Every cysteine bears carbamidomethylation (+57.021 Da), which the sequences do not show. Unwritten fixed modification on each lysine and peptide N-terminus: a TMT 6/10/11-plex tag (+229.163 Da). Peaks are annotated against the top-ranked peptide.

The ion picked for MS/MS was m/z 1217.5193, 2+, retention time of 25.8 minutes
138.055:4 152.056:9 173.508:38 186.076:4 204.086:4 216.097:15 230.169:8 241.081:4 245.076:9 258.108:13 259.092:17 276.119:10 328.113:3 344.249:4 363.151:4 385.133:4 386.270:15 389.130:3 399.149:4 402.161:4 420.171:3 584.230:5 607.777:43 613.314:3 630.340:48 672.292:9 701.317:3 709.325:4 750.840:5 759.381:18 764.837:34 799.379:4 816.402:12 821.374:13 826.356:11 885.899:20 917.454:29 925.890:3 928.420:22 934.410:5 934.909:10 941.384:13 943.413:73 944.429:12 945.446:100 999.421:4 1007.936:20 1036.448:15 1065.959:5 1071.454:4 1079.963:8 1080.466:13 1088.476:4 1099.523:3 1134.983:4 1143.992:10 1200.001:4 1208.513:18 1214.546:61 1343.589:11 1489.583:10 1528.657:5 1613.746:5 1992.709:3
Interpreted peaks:
y2+ +QE	276.119
y3+ +S	363.151
y4+ +G	420.171
y14+	1489.583
b1+ +R	386.270
b3+ +ED	630.340
b4+ +E	759.381
b5+ +G	816.402
b6+ +E	945.446
b8+ +PG	1099.523
b9+ +D	1214.546
b10+ +E	1343.589
b10++	672.292
b12+ +GQ	1528.657
b12++	764.837
b13++ +L	821.374
b14++ +E	885.899
b15++ +D	943.413
b16++ +E	1007.936
b17++ +G	1036.448
b18++ +S	1079.963
b19++ +Q	1143.992
y2-H2O+	258.108
y2-NH3+	259.092
y4-H2O+	402.161
b3-NH3+	613.314
b5-NH3+	799.379
b6-NH3+	928.420
b15-H2O++	934.410
b15-NH3++	934.909
b16-NH3++	999.421
b18-NH3++	1071.454
b19-H2O++	1134.983
a6+	917.454
parent-H2O++	1208.513
internal SQ	216.097
internal ED	245.076
internal DEGS	389.130
internal EPGD	399.149
internal PGDEGQ	584.230
cleaved tag	230.169
b18++ isotope	1080.466
Proposed sequence: REDEGEPGDEGQLEDEGSQE (prob. 0.99)
Calculated mass: 2433.0255 Da; Matched intensity: 79%; Source protein: Transcription elongation factor A protein-like 3 (TCEAL3, Q969E4); Position in protein: 48-67; Termini: one end was not made by the enzyme; Order not fixed by the main ion series: E2-D3, P7-G8, G11-Q12

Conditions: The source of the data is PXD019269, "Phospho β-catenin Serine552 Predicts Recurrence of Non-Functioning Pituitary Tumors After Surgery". Source species: Homo sapiens. SDS lysis of frozen tumour tissue, pooling per subgroup, trypsin digestion, TMT 4-plex labelling, basic pH RP fractionation into 12 fractions, TiO2 phosphopeptide enrichment; nanoLC-MS/MS on Orbitrap Fusion/Velos, HCD, data-dependent. The sample: material: pituitary tumour tissue; clinical group: non-functioning pituitary tumour; extract: TiO2 phosphopeptide enrichment; tmt channels: non-invasive/non-recurrent (126), invasive (127, 129), recurrent (130); fraction: bRPLC fraction 2. Protease for the digest: trypsin. Precursors were fragmented using HCD.